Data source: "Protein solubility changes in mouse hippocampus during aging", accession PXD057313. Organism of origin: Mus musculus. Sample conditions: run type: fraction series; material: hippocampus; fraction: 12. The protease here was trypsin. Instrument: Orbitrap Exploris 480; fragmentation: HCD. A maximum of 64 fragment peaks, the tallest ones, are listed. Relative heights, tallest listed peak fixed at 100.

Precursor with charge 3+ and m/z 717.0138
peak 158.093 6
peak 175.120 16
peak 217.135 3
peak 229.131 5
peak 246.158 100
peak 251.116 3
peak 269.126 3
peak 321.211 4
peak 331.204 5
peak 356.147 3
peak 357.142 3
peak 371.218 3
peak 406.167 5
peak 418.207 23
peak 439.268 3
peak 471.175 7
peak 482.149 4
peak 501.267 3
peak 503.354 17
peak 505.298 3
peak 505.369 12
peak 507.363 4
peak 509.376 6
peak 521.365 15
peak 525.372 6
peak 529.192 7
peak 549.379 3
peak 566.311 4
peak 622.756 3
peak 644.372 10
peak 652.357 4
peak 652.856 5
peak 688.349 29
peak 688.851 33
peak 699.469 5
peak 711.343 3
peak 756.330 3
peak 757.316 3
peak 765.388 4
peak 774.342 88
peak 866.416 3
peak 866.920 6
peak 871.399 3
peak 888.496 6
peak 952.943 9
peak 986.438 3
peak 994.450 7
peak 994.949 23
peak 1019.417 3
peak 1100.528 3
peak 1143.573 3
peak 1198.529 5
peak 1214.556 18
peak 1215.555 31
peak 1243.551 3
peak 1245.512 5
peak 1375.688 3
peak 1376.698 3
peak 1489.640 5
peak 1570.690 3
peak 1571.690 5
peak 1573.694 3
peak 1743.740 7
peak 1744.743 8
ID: (tmtpro)-AERPFPEEDPGSDGDAR - 99%
Modifications: a TMTpro tag on the N-terminus
Molecular formula: C84[13C]7H138N24[15N]2O34
Calculated mass: 2148.0044 Da
Mass error: +7.0 ppm
Explained intensity: 60%
Backbone bonds with an ion: 9 of 16
Source protein: Centrobin (Cntrob, Q8CB62)
Organism: Mus musculus
Precursor neutral mass: 2148.020 Da
Order not fixed by the main ion series: A1-E2, P4-F5, P6-E7, E8-D9, P10-G11, S12-D13, G14-D15
Fragment ions:
peak 158.093 6 <y1-NH3>
peak 175.120 16 <y1>
peak 217.135 3 <?>
peak 229.131 5 <y2-NH3>
peak 246.158 100 <y2>
peak 251.116 3 <?>
peak 269.126 3 <?>
peak 321.211 4 <?>
peak 331.204 5 <b3 2+>
peak 356.147 3 <int(PEE)>
peak 357.142 3 <int(DPGS)>
peak 371.218 3 <b4-NH3 2+>
peak 406.167 5 <?>
peak 418.207 23 <y4>
peak 439.268 3 <?>
peak 471.175 7 <int(PEED)>
peak 482.149 4 <?>
peak 501.267 3 <?>
peak 503.354 17 <?>
peak 505.298 3 <b2>
peak 505.369 12 <?>
peak 507.363 4 <?>
peak 509.376 6 <?>
peak 521.365 15 <?>
peak 525.372 6 <?>
peak 529.192 7 <int(PGSDGD)>
peak 549.379 3 <?>
peak 566.311 4 <b7 2+>
peak 622.756 3 <y12 2+>
peak 644.372 10 <b3-NH3>
peak 652.357 4 <?>
peak 652.856 5 <?>
peak 688.349 29 <b9 2+>
peak 688.851 33 <b9 2+ isotope>
peak 699.469 5 <?>
peak 711.343 3 <precursor-NH3 3+>
peak 756.330 3 <y8-H2O>
peak 757.316 3 <y8-NH3>
peak 765.388 4 <b11 2+>
peak 774.342 88 <y8>
peak 866.416 3 <b13 2+>
peak 866.920 6 <b13 2+ isotope>
peak 871.399 3 <?>
peak 888.496 6 <b5-NH3>
peak 952.943 9 <?>
peak 986.438 3 <?>
peak 994.450 7 <?>
peak 994.949 23 <?>
peak 1019.417 3 <?>
peak 1100.528 3 <?>
peak 1143.573 3 <?>
peak 1198.529 5 <?>
peak 1214.556 18 <?>
peak 1215.555 31 <?>
peak 1243.551 3 <?>
peak 1245.512 5 <?>
peak 1375.688 3 <b9>
peak 1376.698 3 <b9 isotope>
peak 1489.640 5 <?>
peak 1570.690 3 <?>
peak 1571.690 5 <?>
peak 1573.694 3 <?>
peak 1743.740 7 <?>
peak 1744.743 8 <?>